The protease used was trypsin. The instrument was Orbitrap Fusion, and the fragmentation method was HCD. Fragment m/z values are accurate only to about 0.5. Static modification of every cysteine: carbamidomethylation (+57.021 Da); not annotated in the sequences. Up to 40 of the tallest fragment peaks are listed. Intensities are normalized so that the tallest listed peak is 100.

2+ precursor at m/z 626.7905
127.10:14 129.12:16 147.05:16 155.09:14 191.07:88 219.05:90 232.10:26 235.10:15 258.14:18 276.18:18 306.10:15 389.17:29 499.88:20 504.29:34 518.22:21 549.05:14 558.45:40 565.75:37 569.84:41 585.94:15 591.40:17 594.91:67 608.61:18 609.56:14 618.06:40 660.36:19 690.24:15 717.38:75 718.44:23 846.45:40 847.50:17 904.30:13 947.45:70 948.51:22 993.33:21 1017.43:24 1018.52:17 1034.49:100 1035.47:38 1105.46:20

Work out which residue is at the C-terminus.
Lysine, K.

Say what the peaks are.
[(147.05, "y1"), (276.18, "y2"), (504.29, "y4"), (660.36, "y6"), (717.38, "y7"), (846.45, "y8"), (947.45, "y9"), (1034.49, "y10"), (1105.46, "y11"), (219.05, "b2"), (306.10, "b3"), (129.12, "y1-H2O"), (258.14, "y2-H2O"), (1017.43, "y10-NH3"), (518.22, "b5-H2O"), (191.07, "a2"), (389.17, "b4-H2O or y3"), (618.06, "precursor-H2O++"), (718.44, "y7 M+1"), (847.50, "y8 M+1"), (948.51, "y9 M+1"), (1018.52, "y10-NH3 M+1"), (1035.47, "y10 M+1")]

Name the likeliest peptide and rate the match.
M(+15.99)ASTEGGVDIEK, 99%

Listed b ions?
b2 and b3.